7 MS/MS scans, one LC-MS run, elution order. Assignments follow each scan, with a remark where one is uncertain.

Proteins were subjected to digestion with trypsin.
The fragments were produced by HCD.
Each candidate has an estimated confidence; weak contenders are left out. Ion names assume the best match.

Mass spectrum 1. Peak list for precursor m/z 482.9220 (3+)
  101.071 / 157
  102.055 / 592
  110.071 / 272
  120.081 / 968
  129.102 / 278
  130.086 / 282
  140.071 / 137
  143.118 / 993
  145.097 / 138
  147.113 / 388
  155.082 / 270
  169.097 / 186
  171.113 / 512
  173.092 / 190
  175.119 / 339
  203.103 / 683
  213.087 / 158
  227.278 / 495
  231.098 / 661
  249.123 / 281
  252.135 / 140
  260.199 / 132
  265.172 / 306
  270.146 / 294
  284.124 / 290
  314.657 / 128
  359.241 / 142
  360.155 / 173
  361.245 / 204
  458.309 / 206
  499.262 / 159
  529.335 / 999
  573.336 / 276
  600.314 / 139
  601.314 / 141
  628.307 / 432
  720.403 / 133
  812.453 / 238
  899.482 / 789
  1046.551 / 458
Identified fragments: immonium E 102.055 | immonium F 120.081 | y1-H2O 129.102 | y1-NH3 130.086 | a2 143.118 | internal AT-CO 145.097 | y1 147.113 | internal T(-18.01)A 155.082 | internal AP 169.097 | b2 171.113 | internal AT 173.092 | internal TE-CO 203.103 | internal ET(-18.01) 213.087 | internal TE 231.098 | internal T(-18.01)AP 252.135 | y2 260.199 | y5++ 265.172 | internal PAT 270.146 | internal ET(-18.01)A 284.124 | y3 361.245 | y5 529.335 | y8 812.453 | y9 899.482 | y10 1046.551
Assignment: VATEFSET(-18.01)APATLK
Match confidence: tentative, 45%
Other possibilities: VATEFSE(-18.01)TAPATLK, speculative, 25%; VATEFS(-18.01)ETAPATLK, speculative, 20%

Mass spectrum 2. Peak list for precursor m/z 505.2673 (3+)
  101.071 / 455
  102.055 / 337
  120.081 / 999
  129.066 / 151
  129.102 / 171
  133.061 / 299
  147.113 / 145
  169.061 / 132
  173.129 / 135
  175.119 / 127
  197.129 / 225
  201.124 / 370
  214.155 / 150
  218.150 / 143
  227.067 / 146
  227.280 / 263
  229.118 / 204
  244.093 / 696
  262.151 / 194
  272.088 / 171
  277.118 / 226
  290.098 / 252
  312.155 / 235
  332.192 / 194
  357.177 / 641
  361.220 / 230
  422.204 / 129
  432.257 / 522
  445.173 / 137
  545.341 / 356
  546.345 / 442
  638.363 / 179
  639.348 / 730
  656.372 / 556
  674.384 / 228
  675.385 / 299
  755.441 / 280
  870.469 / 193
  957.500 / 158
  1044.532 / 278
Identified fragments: immonium Q 101.071 | y1-H2O 129.102 | y1 147.113 | a2 201.124 | y2 218.150 | b2 229.118 | internal SSD-H2O 272.088 | internal SSD 290.098 | y3 332.192 | b3 357.177 | y6-H2O 638.363 | y6-NH3 639.348 | y6 656.372 | y7 755.441 | y8 870.469 | y9 957.500 | y10 1044.532
Assignment: IDQLSSDVQT(-18.01)LNAK
Match confidence: good, 85%
Other possibilities: none found
Modified residues: dehydration on T10
Calculated mass: 1512.7784 Da

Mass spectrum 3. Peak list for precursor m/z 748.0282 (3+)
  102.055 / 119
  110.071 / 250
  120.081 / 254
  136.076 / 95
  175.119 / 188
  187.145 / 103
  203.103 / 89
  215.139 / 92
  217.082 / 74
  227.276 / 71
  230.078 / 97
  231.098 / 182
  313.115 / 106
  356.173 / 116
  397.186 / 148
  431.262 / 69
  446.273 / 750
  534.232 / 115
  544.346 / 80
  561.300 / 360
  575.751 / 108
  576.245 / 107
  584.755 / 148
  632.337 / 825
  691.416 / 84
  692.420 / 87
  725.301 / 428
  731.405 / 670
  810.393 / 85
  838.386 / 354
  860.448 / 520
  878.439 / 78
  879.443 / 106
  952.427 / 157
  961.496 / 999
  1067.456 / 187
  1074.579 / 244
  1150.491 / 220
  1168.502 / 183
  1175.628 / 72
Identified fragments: immonium E 102.055 | immonium H 110.071 | immonium F 120.081 | y1 175.119 | internal TL-CO 187.145 | internal TE-CO 203.103 | internal TL 215.139 | internal DT 217.082 | internal ND 230.078 | internal TE 231.098 | b3 356.173 | y4 446.273 | b10++ 534.232 | y5 561.300 | b11-H2O++ 575.751 | b11-NH3++ 576.245 | b11++ 584.755 | y6 632.337 | b7 725.301 | y7 731.405 | a8 810.393 | b8 838.386 | y8 860.448 | b9 952.427 | y9 961.496 | b10 1067.456 | y10 1074.579 | b11-H2O 1150.491 | b11 1168.502 | y11 1175.628
Assignment: FAHSN(-17.03)GQLNDTLTEVADGTLR
Match confidence: tentative, 55%
Other possibilities: FAHSNGQ(-17.03)LNDTLTEVADGTLR, speculative, 20%

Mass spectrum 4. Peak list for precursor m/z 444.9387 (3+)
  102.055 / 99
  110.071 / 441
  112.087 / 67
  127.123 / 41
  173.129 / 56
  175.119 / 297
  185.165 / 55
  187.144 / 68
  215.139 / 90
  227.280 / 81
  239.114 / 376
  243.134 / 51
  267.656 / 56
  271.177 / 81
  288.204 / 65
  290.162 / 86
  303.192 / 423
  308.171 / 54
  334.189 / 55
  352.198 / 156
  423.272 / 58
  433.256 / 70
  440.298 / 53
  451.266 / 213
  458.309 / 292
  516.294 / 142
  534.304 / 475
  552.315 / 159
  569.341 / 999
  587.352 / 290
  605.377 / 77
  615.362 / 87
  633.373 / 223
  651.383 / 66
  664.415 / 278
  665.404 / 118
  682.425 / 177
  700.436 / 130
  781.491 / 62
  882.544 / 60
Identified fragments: immonium E 102.055 | immonium H 110.071 | immonium R-NH3 112.087 | y1 175.119 | internal TL-CO 187.144 | internal TL 215.139 | b2 239.114 | internal LE 243.134 | b5++ 267.656 | y2-NH3 271.177 | y2 288.204 | b3-H2O 334.189 | b3 352.198 | a4 423.272 | b4-H2O 433.256 | y4-H2O 440.298 | b4 451.266 | y4 458.309 | b5-H2O 516.294 | b5 534.304 | y5-H2O 569.341 | y5 587.352 | a6 605.377 | b6-H2O 615.362 | b6 633.373 | y6-H2O 682.425 | y6 700.436 | y7-H2O 781.491 | y8 882.544
Assignment: HTLVT(-18.01)VLEGLLR
Match confidence: fair, 70%
Other possibilities: HTLVTVLE(-18.01)GLLR, speculative, 15%

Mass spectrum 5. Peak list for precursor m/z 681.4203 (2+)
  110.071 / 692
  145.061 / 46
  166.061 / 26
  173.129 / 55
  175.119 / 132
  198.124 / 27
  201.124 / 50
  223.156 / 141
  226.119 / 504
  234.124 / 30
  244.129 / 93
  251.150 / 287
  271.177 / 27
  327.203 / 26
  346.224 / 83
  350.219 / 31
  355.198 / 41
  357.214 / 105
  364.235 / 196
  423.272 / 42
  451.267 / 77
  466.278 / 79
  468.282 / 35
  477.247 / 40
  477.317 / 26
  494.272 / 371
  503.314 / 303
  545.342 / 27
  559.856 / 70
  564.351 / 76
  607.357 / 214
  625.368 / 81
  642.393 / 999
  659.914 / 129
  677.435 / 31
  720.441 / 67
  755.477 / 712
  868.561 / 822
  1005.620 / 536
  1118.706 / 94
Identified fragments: immonium H 110.071 | b1 145.061 | y1 175.119 | internal LH-CO 223.156 | b2-H2O 226.119 | b2 244.129 | internal LH 251.150 | y2-NH3 271.177 | internal VLH 350.219 | internal IPSG 355.198 | b3 357.214 | internal LHL 364.235 | a4 466.278 | internal PSGIL 468.282 | internal LHLI 477.317 | b4 494.272 | y9++ 503.314 | y5 545.342 | y10++ 559.856 | b5 607.357 | y6-NH3 625.368 | y6 642.393 | b6 720.441 | y7 755.477 | y8 868.561 | y9 1005.620 | y10 1118.706
Assignment: (+43.01)-TVLHLIPSGILR
Match confidence: good, 90%
Other possibilities: none found
Modified residues: carbamylation on the N-terminus
Calculated mass: 1360.8191 Da

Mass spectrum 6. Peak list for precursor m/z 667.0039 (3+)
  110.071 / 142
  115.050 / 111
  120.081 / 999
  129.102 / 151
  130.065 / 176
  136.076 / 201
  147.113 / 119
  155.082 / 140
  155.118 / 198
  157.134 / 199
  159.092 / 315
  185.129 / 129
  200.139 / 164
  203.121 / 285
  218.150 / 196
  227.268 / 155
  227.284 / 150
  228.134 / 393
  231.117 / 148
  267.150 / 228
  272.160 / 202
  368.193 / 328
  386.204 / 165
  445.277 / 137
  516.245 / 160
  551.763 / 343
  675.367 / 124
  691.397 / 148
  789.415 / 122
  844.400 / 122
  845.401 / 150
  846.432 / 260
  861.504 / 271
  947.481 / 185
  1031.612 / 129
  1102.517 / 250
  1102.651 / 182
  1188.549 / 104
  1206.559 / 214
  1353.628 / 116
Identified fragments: b1 115.050 | immonium F 120.081 | y1-H2O 129.102 | y1 147.113 | internal IA-CO 157.134 | internal IA 185.129 | a2 200.139 | y2 218.150 | b2 228.134 | internal ITG 272.160 | b4-H2O 368.193 | b4 386.204 | y4 445.277 | y6 675.367 | y7 789.415 | y8 846.432 | y9 947.481 | y12-H2O 1188.549 | y12 1206.559 | y13 1353.628
Assignment: (+43.01)-AITGIFFGSDTGNTENIAK
Match confidence: good, 90%
Other possibilities: none found
Modified residues: carbamylation on the N-terminus
Calculated mass: 1997.9694 Da

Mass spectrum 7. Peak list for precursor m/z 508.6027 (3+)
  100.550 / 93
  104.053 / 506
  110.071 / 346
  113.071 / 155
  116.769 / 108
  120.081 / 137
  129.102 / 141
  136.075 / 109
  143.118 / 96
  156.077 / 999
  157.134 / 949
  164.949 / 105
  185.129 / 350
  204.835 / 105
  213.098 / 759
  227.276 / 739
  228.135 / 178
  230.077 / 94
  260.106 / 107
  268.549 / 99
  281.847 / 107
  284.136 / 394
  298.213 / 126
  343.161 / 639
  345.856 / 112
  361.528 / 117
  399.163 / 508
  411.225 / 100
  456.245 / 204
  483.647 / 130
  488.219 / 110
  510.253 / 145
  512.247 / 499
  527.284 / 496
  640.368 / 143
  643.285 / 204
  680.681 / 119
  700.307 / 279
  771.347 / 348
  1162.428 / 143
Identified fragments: immonium M 104.053 | immonium H 110.071 | y1 156.077 | a2 157.134 | b2 185.129 | y2 213.098 | internal IN 228.135 | internal ND 230.077 | internal AGM 260.106 | y3 284.136 | b3 298.213 | internal IND 343.161 | y4 399.163 | internal IIND 456.245 | b5-NH3 510.253 | y5 512.247 | b5 527.284 | b6 640.368 | y6 643.285 | y7 700.307 | y8 771.347
Assignment: AIINDILAGMLDAGH
Match confidence: firm, 99%
Other possibilities: none found
Modified residues: none
Calculated mass: 1522.7814 Da